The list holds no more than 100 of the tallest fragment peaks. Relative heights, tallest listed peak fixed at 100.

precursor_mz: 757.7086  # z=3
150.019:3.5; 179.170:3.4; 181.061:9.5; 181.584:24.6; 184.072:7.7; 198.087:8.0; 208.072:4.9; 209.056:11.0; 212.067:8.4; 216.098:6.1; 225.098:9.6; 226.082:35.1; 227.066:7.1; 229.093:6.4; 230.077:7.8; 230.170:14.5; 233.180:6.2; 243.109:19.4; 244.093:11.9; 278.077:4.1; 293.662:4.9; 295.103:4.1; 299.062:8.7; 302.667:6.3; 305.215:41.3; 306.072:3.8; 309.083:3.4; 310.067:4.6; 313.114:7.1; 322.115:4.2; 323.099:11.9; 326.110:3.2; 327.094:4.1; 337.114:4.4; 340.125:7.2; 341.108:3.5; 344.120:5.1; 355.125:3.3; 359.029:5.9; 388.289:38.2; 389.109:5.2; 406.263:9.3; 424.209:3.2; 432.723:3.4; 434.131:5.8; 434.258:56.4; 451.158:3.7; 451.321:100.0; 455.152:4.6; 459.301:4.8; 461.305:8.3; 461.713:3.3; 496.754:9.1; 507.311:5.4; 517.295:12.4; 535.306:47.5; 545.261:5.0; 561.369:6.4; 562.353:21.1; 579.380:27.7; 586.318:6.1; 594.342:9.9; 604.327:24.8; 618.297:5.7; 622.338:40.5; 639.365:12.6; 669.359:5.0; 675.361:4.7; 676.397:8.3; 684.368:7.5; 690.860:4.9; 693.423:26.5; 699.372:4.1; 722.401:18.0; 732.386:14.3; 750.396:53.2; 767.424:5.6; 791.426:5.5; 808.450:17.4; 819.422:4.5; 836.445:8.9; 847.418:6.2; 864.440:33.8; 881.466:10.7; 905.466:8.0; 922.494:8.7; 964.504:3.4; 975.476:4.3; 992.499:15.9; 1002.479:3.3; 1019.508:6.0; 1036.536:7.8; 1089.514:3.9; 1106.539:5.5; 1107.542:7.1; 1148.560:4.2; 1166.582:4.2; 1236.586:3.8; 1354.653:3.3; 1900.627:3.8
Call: (tmtpro)-ETSQNQNENNDNQK(tmtpro)
How sure: 0.99
Next best: -
PTMs: a TMTpro tag on the N-terminus and a TMTpro tag on K14; Calculated mass: 2270.1020 Da; Mass error: +0.9 ppm; Backbone bonds with an ion: 13 of 13; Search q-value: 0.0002; Source protein: Merozoite surface protein 9 (MSP9, Q8I5D2); Location: 209-222; Neutral mass: 2270.104 Da
Ions assigned: 198.087 int SQ-H2O, 216.098 int SQ, 226.082 int NE-H2O, 229.093 int NN, 230.077 int ND, 243.109 int QN, 244.093 int NE, 305.215 tag ion, 344.120 int NND, 406.263 a1, 434.258 b1, 451.321 y1, 507.311 a2, 517.295 b2-H2O, 535.306 b2, 561.369 y2-H2O, 562.353 y2-NH3, 579.380 y2, 594.342 a3, 604.327 b3-H2O, 622.338 b3, 676.397 y3-NH3, 693.423 y3, 722.401 a4, 732.386 b4-H2O, 750.396 b4, 791.426 y4-NH3, 808.450 y4, 836.445 a5, 847.418 b5-NH3, 864.440 b5, 905.466 y5-NH3, 922.494 y5, 964.504 a6, 975.476 b6-NH3, 992.499 b6, 1019.508 y6-NH3, 1036.536 y6, 1089.514 b7-NH3, 1106.539 b7, 1107.542 b7 M+1, 1148.560 y7-NH3

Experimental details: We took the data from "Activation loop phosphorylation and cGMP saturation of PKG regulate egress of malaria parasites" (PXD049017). Species of origin: Plasmodium falciparum 3D7. Recorded for this sample: strain: 3D7; material: schizonts; treatment: compound 2 for 2 h then washout for 15 min; extract: phosphopeptides (SMOAC TiO2 and Fe-NTA), high pH reversed-phase fraction; tmt mix: PKG-GFP control, pkg T695A and pkg T695E lines (rapamycin treated), 3 biological x 2 technical replicates; fraction: 4. Peptides were generated by digestion with trypsin. Acquisition: HCD on Orbitrap Eclipse.